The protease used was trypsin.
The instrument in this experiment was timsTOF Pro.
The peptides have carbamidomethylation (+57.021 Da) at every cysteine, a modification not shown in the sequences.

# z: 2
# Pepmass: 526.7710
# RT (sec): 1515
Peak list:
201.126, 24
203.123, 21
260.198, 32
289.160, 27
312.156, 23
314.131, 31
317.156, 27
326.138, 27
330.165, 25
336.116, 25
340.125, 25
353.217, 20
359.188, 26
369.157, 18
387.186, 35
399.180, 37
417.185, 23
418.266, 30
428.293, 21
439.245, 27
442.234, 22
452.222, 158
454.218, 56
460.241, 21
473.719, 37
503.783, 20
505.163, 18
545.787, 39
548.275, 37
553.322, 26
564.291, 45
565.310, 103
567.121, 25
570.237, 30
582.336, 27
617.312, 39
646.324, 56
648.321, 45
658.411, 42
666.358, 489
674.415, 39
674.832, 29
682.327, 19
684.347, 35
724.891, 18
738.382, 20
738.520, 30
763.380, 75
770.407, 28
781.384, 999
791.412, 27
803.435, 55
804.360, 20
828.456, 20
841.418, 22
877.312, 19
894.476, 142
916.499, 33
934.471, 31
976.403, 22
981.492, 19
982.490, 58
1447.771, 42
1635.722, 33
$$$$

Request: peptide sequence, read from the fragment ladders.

With a charge of 2+, the precursor at m/z 526.7710 amounts to 1051.527 Da as a neutral molecule.

y series, C-terminal end first, starting from the mass of water plus a proton (19.018):
y2 289.160: +270.142 = a mass that would fit N + R
y3 452.222: +163.062 = Y
y4 565.310: +113.088 = L/I
y5 666.358: +101.048 = T
y6 781.384: +115.026 = D
y7 894.476: +113.092 = L/I
y8 981.492: +87.016 = S
The last y ion falls 71.04 short of MH+, which corresponds to A

Result: ASLDTLY<270.142>, incomplete where a mass is shown. Read L as L or I.

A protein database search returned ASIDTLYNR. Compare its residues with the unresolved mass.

NR weighs 270.144, for the gap of 270.142.
Its calculated mass is 1051.530 Da, and the precursor gives 1051.527.

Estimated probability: 0.99
Ion assignments: 289.160 y2, 312.156 internal IDT-H2O, 330.165 internal IDT, 387.186 b4, 452.222 y3, 548.275 y4-NH3, 565.310 y4, 666.358 y5, 763.380 y6-H2O, 781.384 y6, 894.476 y7, 981.492 y8